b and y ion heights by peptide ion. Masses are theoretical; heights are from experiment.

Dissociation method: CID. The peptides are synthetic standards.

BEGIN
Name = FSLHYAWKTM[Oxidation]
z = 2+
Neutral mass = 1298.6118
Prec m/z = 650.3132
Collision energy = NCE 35
m/z  rel_int  Annotation
235.108  3  b2
267.101  28  y2
326.660  1  y5(2+)
348.192  3  b3
360.179  1  b6(2+)
395.196  39  y3
408.191  1  y6(2+)
453.219  1  b7(2+)
476.721  100  y7(2+)
485.251  51  b4
517.266  11  b8(2+)
533.263  18  y8(2+)
567.790  26  b9(2+)
576.779  18  y9(2+)
581.275  51  y4
652.312  2  y5
719.351  34  b6
815.376  97  y6
905.430  38  b7
952.435  21  y7
1033.525  26  b8
1065.519  2  y8
1134.573  7  b9
1152.551  1  y9
END

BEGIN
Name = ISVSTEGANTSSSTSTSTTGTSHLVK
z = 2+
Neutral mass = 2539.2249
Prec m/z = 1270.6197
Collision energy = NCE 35
m/z  rel_int  Annotation
359.265  1  y3
488.271  2  b5
496.324  18  y4
583.356  22  y5
617.314  5  b6
674.336  2  b7
684.404  16  y6
741.425  43  y7
745.373  14  b8
747.376  1  y15(2+)
841.416  17  y17(2+)
842.473  60  y8
859.416  10  b9
898.437  7  y18(2+)
943.521  60  y9
960.463  16  b10
962.466  29  y20(2+)
1030.553  89  y10
1047.495  4  b11
1077.511  27  y22(2+)
1131.600  69  y11
1134.527  14  b12
1148.033  12  b24(2+)
1218.632  91  y12
1221.559  7  b13
1319.680  65  y13
1322.607  5  b14
1406.712  75  y14
1409.639  5  b15
1493.744  99  y15
1580.776  100  y16
1681.824  92  y17
1698.766  2  b18
1795.867  87  y18
1866.904  25  y19
1923.925  81  y20
1957.883  4  b21
END

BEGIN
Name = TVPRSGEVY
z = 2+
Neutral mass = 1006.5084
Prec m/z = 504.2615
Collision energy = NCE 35
m/z  rel_int  Annotation
182.081  7  y1
201.123  24  b2
271.158  1  b5(2+)
281.150  3  y2
298.176  1  b3
299.669  1  b6(2+)
364.190  1  b7(2+)
404.203  100  y7(2+)
410.192  1  y3
413.725  8  b8(2+)
453.738  1  y8(2+)
454.277  1  b4
467.214  1  y4
541.309  1  b5
554.246  1  y5
598.331  1  b6
710.347  1  y6
727.373  3  b7
807.400  90  y7
826.442  12  b8
END

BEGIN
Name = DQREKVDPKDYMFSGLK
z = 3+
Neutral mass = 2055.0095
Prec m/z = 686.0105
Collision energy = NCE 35
m/z  rel_int  Annotation
244.093  2  b2
260.197  1  y2
265.122  1  b4(2+)
276.163  1  y5(2+)
317.218  1  y3
329.169  1  b5(2+)
378.704  3  b6(2+)
400.194  2  b3
404.250  1  y4
423.215  1  y7(2+)
436.217  8  b7(2+)
480.728  1  y8(2+)
484.743  1  b8(2+)
529.237  2  b4
544.776  10  y9(2+)
548.791  4  b9(2+)
551.319  3  y5
593.302  100  y10(2+)
606.304  4  b10(2+)
657.331  11  b5
700.350  3  y12(2+)
756.400  24  b6
764.397  3  y13(2+)
828.919  3  y14(2+)
845.423  7  y7
870.406  9  b14(2+)
871.427  90  b7
898.917  6  b15(2+)
906.969  16  y15(2+)
955.459  10  b16(2+)
960.450  18  y8
968.480  1  b8
970.999  1  y16(2+)
1088.544  3  y9
1096.575  1  b9
1185.597  5  y10
END

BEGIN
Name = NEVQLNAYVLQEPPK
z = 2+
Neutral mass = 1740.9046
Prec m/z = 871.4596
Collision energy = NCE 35
m/z  rel_int  Annotation
244.093  1  b2
244.166  1  y2
341.218  55  y3
343.161  19  b3
470.261  17  y4
471.220  8  b4
584.304  21  b5
598.320  22  y5
636.353  1  y11(2+)
698.347  11  b6
700.383  7  y12(2+)
711.404  55  y6
749.917  31  y13(2+)
769.384  24  b7
810.472  37  y7
814.438  2  y14(2+)
932.447  12  b8
973.535  64  y8
1031.516  27  b9
1044.572  46  y9
1144.600  22  b10
1158.615  100  y10
1271.699  59  y11
1272.658  27  b11
1399.758  61  y12
1401.701  98  b12
1498.754  14  b13
1498.826  14  y13
1595.806  1  b14
END

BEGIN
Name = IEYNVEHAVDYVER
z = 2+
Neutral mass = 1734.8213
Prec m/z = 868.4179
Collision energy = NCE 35
m/z  rel_int  Annotation
243.134  1  b2
304.162  4  y2
403.230  5  y3
406.197  5  b3
426.217  3  y7(2+)
443.209  2  b7(2+)
520.240  4  b4
528.261  8  b9(2+)
559.267  3  y9(2+)
566.293  52  y4
619.309  5  b5
665.823  16  y11(2+)
667.307  7  b11(2+)
681.320  21  y5
747.355  74  y12(2+)
748.351  33  b6
780.389  20  y6
781.362  11  b13(2+)
811.876  12  y13(2+)
851.426  100  y7
885.410  5  b7
956.447  18  b8
988.485  32  y8
1055.516  19  b9
1117.527  30  y9
1170.543  32  b10
1216.596  7  y10
1330.639  5  y11
1333.606  4  b11
1432.674  5  b12
1493.702  8  y12
1561.717  4  b13
1622.745  1  y13
END

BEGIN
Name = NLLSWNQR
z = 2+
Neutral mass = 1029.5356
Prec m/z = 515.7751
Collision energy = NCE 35
m/z  rel_int  Annotation
175.119  1  y1
228.134  24  b2
302.154  1  y4(2+)
303.178  3  y2
341.218  43  b3
345.670  1  y5(2+)
402.212  11  y6(2+)
417.220  10  y3
428.250  11  b4
458.754  5  y7(2+)
603.300  22  y4
614.330  2  b5
690.332  100  y5
728.373  1  b6
803.416  85  y6
856.431  2  b7
916.500  1  y7
END

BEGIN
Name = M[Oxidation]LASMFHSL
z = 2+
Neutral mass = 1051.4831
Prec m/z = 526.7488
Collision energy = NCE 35
m/z  rel_int  Annotation
219.134  6  y2
252.134  1  y4(2+)
261.127  50  b2
332.164  46  b3
356.193  11  y3
396.689  7  y7(2+)
417.685  7  b7(2+)
419.196  10  b4
453.231  7  y8(2+)
461.202  71  b8(2+)
503.261  35  y4
550.236  4  b5
634.302  19  y5
697.305  4  b6
721.334  82  y6
792.371  100  y7
834.364  8  b7
905.455  6  y8
921.396  5  b8
END

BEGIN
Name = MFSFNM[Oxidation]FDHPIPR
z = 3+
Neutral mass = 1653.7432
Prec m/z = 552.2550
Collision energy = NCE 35
m/z  rel_int  Annotation
175.119  1  y1
241.658  1  y4(2+)
272.172  1  y2
279.116  16  b2
310.187  2  y5(2+)
366.148  3  b3
367.701  1  y6(2+)
385.256  1  y3
441.235  1  y7(2+)
482.309  2  y4
513.217  1  b4
514.753  2  y8(2+)
571.774  9  y9(2+)
587.228  1  b9(2+)
619.367  1  y5
627.260  1  b5
635.755  1  b10(2+)
645.308  10  y10(2+)
688.824  100  y11(2+)
692.297  1  b11(2+)
734.394  1  y6
740.823  1  b12(2+)
762.359  44  y12(2+)
774.295  1  b6
881.463  1  y7
921.363  1  b7
1036.390  1  b8
1173.449  1  b9
END

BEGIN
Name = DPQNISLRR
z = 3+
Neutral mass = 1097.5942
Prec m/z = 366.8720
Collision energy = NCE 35
m/z  rel_int  Annotation
166.114  1  y2(2+)
175.119  3  y1
213.087  11  b2
222.656  5  y3(2+)
266.172  39  y4(2+)
322.714  26  y5(2+)
341.146  78  b3
379.735  78  y6(2+)
443.764  100  y7(2+)
444.304  55  y3
455.188  4  b4
462.749  1  b8(2+)
492.291  11  y8(2+)
531.336  1  y4
568.273  2  b5
644.420  1  y5
655.305  1  b6
END

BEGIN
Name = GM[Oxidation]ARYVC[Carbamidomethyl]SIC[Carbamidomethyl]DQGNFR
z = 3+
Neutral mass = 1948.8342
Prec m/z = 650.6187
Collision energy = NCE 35
m/z  rel_int  Annotation
205.064  3  b2
247.130  1  y4(2+)
276.101  4  b3
298.136  2  b5(2+)
311.159  3  y5(2+)
322.187  10  y2
368.672  7  y6(2+)
427.686  8  b7(2+)
432.202  3  b4
436.230  8  y3
448.688  20  y7(2+)
471.202  16  b8(2+)
493.252  28  y4
505.230  25  y8(2+)
527.744  76  b9(2+)
548.746  12  y9(2+)
595.266  9  b5
607.759  23  b10(2+)
621.310  21  y5
628.761  35  y10(2+)
665.273  9  b11(2+)
678.295  2  y11(2+)
694.334  11  b6
729.302  31  b12(2+)
736.337  43  y6
757.813  12  b13(2+)
814.834  11  b14(2+)
854.365  10  b7
873.396  4  y14(2+)
888.369  15  b15(2+)
896.368  100  y7
941.397  19  b8
946.914  3  y15(2+)
1009.452  8  y8
1054.481  19  b9
1096.484  7  y9
1214.511  1  b10
1256.515  1  y10
1329.538  1  b11
END

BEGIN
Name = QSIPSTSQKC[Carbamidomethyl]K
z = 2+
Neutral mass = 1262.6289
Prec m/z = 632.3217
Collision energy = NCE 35
m/z  rel_int  Annotation
216.098  5  b2
307.143  5  y2
329.182  20  b3
419.708  1  y7(2+)
426.235  1  b4
435.238  2  y3
468.234  49  y8(2+)
479.254  1  b9(2+)
524.776  20  y9(2+)
559.269  7  b10(2+)
563.297  2  y4
568.292  5  y10(2+)
650.329  6  y5
701.346  1  b7
751.377  4  y6
829.405  1  b8
838.409  5  y7
935.461  100  y8
957.500  2  b9
1048.546  6  y9
1117.531  1  b10
1135.578  1  y10
END

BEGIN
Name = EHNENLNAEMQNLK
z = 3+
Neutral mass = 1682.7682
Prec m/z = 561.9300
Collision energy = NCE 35
m/z  rel_int  Annotation
191.079  1  b3(2+)
260.197  5  y2
267.109  1  b2
312.622  3  b5(2+)
317.173  12  y5(2+)
369.164  13  b6(2+)
374.240  16  y3
381.694  10  y6(2+)
417.213  57  y7(2+)
426.186  28  b7(2+)
461.704  59  b8(2+)
474.234  31  y8(2+)
502.298  41  y4
510.194  6  b4
526.226  68  b9(2+)
530.776  13  y9(2+)
591.746  15  b10(2+)
624.237  11  b5
633.339  100  y5
652.319  2  y11(2+)
655.775  14  b11(2+)
709.341  4  y12(2+)
712.797  7  b12(2+)
737.321  26  b6
762.381  61  y6
769.339  32  b13(2+)
833.419  52  y7
851.364  16  b7
922.401  10  b8
947.461  13  y8
1051.444  3  b9
1174.589  1  y10
1182.484  1  b10
END

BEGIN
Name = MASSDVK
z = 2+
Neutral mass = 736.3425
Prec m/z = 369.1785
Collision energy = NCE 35
m/z  rel_int  Annotation
147.113  8  y1
203.085  34  b2
246.181  75  y2
268.140  38  y5(2+)
290.117  22  b3
303.658  6  y6(2+)
377.149  3  b4
448.240  10  y4
492.176  53  b5
535.272  100  y5
591.244  3  b6
606.309  63  y6
END